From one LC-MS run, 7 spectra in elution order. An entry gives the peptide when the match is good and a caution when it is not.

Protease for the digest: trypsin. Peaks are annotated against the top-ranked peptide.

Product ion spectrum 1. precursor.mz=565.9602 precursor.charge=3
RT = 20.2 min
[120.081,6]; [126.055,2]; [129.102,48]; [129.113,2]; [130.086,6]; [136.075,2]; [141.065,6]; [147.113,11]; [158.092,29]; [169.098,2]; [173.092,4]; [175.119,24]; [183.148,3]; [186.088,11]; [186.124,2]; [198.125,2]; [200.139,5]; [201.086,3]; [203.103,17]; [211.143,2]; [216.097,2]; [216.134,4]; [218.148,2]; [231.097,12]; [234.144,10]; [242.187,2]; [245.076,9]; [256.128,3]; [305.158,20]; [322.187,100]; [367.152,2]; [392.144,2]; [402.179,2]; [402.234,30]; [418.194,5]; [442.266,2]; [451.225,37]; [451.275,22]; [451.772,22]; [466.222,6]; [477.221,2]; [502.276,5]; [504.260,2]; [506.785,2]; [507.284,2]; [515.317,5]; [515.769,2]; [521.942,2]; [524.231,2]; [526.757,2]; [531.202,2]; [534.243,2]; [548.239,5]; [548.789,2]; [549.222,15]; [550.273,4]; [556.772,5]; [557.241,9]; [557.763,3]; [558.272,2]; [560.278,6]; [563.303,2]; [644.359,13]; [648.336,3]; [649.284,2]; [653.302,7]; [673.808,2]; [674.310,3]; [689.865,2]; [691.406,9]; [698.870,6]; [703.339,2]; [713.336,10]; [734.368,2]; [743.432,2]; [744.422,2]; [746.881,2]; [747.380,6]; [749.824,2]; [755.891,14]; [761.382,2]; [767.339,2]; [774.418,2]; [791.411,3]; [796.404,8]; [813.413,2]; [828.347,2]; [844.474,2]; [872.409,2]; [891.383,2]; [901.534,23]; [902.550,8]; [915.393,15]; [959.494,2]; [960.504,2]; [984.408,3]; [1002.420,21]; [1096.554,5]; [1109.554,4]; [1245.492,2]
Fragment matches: none made
Putative IDs: not identified

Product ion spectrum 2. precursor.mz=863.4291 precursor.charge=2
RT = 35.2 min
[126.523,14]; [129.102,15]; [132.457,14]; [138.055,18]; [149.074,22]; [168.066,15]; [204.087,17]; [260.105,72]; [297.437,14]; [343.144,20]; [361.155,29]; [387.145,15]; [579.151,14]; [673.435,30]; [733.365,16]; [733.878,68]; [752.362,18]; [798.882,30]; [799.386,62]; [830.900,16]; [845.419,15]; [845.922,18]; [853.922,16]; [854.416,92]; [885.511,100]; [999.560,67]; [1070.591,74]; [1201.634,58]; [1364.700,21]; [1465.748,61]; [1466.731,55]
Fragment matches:
673.435	y5
885.511	y7 +PD
999.560	y8 +N
1070.591	y9 +A
1201.634	y10 +M
1364.700	y11 +Y
1465.748	y12 +T
733.365	y12(2+)
260.105	b2 +MQ
361.155	b3 +T
129.102	y1-18
343.144	b3-18
853.922	p-18(2+)
854.416	p-17(2+)
Putative IDs:
1. MQTYMANPDKIERK selected as M+1	confident

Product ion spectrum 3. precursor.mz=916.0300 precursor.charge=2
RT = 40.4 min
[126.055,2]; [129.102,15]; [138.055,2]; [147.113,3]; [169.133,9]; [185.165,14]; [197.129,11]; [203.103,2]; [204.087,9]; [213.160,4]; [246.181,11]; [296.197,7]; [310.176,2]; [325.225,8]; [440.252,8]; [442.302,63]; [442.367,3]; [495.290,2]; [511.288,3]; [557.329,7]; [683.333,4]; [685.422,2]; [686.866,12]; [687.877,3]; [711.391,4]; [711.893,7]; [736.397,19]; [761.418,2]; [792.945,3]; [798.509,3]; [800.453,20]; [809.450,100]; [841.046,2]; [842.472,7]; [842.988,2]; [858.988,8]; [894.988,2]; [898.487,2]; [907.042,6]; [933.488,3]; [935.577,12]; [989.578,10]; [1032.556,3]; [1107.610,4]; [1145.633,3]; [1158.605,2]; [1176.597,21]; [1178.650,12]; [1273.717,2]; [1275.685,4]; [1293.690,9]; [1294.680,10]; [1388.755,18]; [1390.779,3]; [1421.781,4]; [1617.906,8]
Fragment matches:
147.113	y1 +K
246.181	y2 +V
442.302	y4 +PV
557.329	y5 +D
685.422	y6 +K
798.509	y7 +I
935.577	y8 +H
1107.610	y10 +GD
1178.650	y11 +A
1293.690	y12 +D
1421.781	y13 +K
711.391	y13(2+)
1617.906	y15 +PV
809.450	y15(2+)
858.988	y16(2+) +V
213.160	b2 +IV
1032.556	b10
1145.633	b11 +I
1273.717	b12 +K
1388.755	b13 +D
792.945	b15(2+) +PV
842.472	b16(2+) +V
129.102	y1-18
1275.685	y12-18
800.453	y15-18(2+)
185.165	a2
169.133	internal VP-28
197.129	internal VP
296.197	internal VPV
325.225	internal PVK
440.252	internal PVKD
511.288	internal PVKDA
711.893	y13(2+) iso1
Putative IDs:
1. IVPVKDAGDHIKDPVVK selected as M+1	confident

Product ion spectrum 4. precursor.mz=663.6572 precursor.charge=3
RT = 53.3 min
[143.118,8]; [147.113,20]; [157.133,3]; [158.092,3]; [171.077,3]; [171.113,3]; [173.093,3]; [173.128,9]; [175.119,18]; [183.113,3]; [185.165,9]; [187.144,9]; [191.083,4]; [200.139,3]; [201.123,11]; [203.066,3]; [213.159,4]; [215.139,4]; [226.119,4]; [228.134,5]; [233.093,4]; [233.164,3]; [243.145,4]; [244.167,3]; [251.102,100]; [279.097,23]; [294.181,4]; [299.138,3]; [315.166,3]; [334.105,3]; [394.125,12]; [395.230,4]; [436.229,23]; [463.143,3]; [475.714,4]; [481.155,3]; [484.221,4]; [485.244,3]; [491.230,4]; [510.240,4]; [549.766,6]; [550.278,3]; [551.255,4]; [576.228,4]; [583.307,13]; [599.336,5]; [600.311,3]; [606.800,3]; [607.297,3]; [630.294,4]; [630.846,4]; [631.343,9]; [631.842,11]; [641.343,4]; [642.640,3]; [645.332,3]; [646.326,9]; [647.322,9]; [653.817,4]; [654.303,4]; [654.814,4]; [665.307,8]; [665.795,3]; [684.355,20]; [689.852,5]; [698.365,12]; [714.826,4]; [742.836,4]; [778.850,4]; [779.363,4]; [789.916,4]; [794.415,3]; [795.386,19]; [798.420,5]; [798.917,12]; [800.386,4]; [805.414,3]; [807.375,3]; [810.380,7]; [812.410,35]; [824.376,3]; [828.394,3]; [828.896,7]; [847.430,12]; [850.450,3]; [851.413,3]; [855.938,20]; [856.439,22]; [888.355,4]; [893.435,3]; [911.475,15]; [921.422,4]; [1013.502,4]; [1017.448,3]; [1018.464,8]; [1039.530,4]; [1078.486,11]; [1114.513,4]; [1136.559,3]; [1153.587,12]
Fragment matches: none made
Putative IDs: unknown

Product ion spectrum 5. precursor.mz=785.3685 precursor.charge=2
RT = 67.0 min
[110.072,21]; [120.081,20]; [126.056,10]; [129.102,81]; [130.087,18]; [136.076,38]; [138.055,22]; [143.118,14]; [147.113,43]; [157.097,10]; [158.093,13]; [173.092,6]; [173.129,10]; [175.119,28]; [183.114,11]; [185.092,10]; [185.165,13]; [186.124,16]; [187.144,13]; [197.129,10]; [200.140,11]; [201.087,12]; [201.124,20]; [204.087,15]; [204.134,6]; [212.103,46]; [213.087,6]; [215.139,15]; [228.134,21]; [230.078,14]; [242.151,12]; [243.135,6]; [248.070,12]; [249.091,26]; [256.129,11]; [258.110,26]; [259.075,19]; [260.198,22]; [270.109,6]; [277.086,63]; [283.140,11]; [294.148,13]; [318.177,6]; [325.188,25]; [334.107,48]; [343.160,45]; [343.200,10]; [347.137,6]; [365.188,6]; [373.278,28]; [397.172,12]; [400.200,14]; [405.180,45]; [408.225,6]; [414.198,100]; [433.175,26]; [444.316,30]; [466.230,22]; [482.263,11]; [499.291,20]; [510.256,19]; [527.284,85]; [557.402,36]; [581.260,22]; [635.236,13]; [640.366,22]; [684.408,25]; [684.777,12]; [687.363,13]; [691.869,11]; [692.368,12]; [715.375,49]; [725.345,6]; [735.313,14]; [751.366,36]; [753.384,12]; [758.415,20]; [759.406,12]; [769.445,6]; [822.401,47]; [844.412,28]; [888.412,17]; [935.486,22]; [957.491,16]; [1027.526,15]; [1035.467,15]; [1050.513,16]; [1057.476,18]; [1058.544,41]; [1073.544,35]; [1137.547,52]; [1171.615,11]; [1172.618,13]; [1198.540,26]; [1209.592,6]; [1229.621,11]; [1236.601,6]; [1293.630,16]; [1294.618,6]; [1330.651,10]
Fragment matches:
147.113	y1 +K
725.345	y6
888.412	y7 +Y
1198.540	y9 +YF
201.087	b2 +AE
258.110	b3 +G
129.102	y1-18
130.087	y1-17
173.092	a2
120.081	imm(F)
136.076	imm(Y)
Putative IDs:
1. AEGIYFYDYDGKK selected as M+1	probable

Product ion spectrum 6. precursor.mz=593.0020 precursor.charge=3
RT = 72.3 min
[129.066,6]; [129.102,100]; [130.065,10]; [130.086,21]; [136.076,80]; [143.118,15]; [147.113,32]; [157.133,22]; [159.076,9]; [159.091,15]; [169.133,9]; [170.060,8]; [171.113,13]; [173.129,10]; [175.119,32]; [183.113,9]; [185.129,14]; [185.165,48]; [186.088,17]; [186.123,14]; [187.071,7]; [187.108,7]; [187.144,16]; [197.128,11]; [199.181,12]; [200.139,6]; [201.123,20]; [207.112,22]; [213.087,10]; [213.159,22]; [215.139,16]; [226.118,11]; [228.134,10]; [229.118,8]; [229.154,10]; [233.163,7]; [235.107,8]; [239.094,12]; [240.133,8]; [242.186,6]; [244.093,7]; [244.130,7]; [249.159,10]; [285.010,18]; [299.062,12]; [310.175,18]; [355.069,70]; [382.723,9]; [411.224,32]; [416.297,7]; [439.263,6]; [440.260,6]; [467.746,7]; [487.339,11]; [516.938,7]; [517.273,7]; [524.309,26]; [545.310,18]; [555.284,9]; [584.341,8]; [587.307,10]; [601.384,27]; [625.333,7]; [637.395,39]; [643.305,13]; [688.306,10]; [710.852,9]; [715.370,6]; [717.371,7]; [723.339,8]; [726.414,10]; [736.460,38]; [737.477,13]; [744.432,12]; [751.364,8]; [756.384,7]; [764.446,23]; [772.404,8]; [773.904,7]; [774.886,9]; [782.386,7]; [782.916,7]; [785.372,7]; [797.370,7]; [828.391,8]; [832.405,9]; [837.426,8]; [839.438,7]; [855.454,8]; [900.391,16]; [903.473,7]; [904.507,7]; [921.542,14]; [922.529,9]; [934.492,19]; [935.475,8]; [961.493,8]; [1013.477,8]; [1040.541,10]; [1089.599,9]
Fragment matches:
147.113	y1 +K
310.175	y2 +Y
411.224	y3 +T
524.309	y4 +L
637.395	y5 +I
736.460	y6 +V
921.542	y8 +GQ
213.159	b2 +VL
726.414	b7
855.454	b8 +E
1040.541	b10 +GQ
129.102	y1-18
130.086	y1-17
904.507	y8-17
517.273	y9-17(2+)
1089.599	y10-18
545.310	y10-18(2+)
773.904	y14-17(2+)
185.165	a2
244.093	internal GEG
136.076	imm(Y)
Putative IDs:
1. VLKVNDGEGQVILTYK selected as M+1	possible
2. VLKVNDGEGQVLLTYK selected as M+1	possible
Mass alone cannot separate the I and L versions.

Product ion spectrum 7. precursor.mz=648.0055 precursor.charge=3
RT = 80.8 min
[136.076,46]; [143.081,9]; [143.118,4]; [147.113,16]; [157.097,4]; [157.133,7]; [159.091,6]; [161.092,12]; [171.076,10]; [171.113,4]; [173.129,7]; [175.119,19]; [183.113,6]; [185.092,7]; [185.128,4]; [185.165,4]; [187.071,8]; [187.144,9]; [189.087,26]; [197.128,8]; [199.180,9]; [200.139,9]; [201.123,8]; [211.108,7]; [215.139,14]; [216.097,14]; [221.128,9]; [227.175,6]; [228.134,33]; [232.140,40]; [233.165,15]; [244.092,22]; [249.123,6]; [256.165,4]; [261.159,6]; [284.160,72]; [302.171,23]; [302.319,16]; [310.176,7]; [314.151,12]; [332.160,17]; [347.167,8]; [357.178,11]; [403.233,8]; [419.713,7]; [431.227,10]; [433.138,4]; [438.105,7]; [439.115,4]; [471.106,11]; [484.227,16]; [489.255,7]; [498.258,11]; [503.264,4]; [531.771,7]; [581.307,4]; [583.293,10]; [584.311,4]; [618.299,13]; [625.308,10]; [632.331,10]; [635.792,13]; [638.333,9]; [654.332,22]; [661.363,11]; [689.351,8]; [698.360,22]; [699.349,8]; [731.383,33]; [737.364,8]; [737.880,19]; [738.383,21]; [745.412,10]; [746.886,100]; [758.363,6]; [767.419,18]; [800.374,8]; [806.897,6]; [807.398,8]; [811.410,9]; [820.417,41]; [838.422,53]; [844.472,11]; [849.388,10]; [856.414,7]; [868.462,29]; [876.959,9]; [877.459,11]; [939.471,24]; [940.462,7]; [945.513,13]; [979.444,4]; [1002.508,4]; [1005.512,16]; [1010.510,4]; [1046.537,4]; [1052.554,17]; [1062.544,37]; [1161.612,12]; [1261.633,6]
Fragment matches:
175.119	y1 +R
232.140	y2 +G
347.167	y3 +D
484.227	y4 +H
583.293	y5 +V
654.332	y6 +A
767.419	y7 +I
868.462	y8 +T
1005.512	y9 +H
503.264	y9(2+)
1062.544	y10 +G
531.771	y10(2+)
1161.612	y11 +V
581.307	y11(2+)
698.360	y13(2+) +SF
746.886	y14(2+) +P
820.417	y15(2+) +F
876.959	y16(2+) +I
189.087	b2 +ST
302.171	b3 +I
689.351	y13-18(2+)
737.880	y14-18(2+)
811.410	y15-18(2+)
171.076	b2-18
284.160	b3-18
431.227	b4-18
161.092	a2
143.118	internal AV-28
157.097	internal VG
157.133	internal IA-28
171.113	internal AV
185.092	internal PS
185.128	internal IA
187.144	internal TI-28
197.128	internal TI-18
215.139	internal TI
233.165	internal IF-28
261.159	internal IF
314.151	internal FPS-18
332.160	internal FPS
625.308	internal PSFVGH
738.383	y14-18(2+) iso1
877.459	y16(2+) iso1
Putative IDs:
1. STIFPSFVGHTIAVHDGR selected as M+1	confident